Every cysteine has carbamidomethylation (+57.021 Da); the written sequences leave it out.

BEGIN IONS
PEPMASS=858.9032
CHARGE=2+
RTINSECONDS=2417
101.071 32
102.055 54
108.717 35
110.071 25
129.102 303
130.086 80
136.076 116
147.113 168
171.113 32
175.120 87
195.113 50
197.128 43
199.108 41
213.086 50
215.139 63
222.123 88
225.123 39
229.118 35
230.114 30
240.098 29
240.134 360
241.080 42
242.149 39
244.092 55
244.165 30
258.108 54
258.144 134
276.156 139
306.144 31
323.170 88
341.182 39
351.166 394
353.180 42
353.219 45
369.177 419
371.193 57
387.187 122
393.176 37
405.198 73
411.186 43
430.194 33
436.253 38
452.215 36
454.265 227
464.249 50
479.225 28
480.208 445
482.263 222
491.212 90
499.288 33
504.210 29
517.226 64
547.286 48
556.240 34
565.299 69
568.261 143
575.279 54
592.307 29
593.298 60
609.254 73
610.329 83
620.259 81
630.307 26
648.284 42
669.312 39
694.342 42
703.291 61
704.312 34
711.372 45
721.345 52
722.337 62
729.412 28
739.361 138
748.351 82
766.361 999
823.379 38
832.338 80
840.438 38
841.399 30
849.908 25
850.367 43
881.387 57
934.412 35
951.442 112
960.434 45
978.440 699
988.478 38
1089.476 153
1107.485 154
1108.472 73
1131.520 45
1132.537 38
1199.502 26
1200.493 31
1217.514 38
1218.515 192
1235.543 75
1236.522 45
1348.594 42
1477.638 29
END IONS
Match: [-17.0265]-QKEIQEPDPTYEEK
Confidence: 0.99
Close rivals: none
Chemical formula: C75H113N17O29; Monoisotopic mass: 1715.7890 Da; Mass error: +1.7 ppm; Share of listed intensity explained: 73%; Backbone bonds with an ion: 12 of 13; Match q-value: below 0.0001
Ions assigned:
* 101.07 = Imm-Q
* 102.06 = Imm-E
* 129.10 = y1-H2O
* 130.09 = y1-NH3
* 136.08 = Imm-Y
* 147.11 = y1
* 171.11 = PT-CO internal
* 199.11 = PT internal
* 213.09 = PD internal
* 222.12 = b2-H2O
* 230.11 = QE-CO internal
* 240.10 = QE-H2O internal
* 240.13 = b2
* 242.15 = IQ internal
* 258.11 = QE internal
* 258.14 = y2-H2O
* 276.16 = y2
* 341.18 = a3
* 351.17 = b3-H2O
* 353.18 = EIQ-H2O internal
* 369.18 = b3
* 371.19 = EIQ internal
* 387.19 = y3-H2O
* 405.20 = y3
* 411.19 = PDPT internal
* 454.27 = a4
* 464.25 = b4-H2O
* 482.26 = b4
* 491.21 = PTYE internal
* 499.29 = KEIQ internal
* 568.26 = y4
* 575.28 = b10++
* 592.31 = b5-H2O
* 593.30 = b5-NH3
* 620.26 = PTYEE internal
* 669.31 = y5
* 703.29 = PDPTYE internal
* 711.37 = a6
* 721.35 = b6-H2O
* 722.34 = b6-NH3
* 739.36 = b6
* 748.35 = y6-H2O
* 766.36 = y6
* 881.39 = y7
* 934.41 = b8-NH3
* 951.44 = b8
* 960.43 = y8-H2O
* 978.44 = y8
* 1089.48 = y9-H2O
* 1107.49 = y9
* 1218.52 = y10-NH3
* 1235.54 = y10

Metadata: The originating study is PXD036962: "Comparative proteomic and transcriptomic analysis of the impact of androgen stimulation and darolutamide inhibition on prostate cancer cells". The sample under study is from Homo sapiens. Conditions of this sample: strain: VCaP; material: prostate cancer cell line. Digestion enzyme: trypsin. Recorded with HCD fragmentation (instrument: Q Exactive Plus).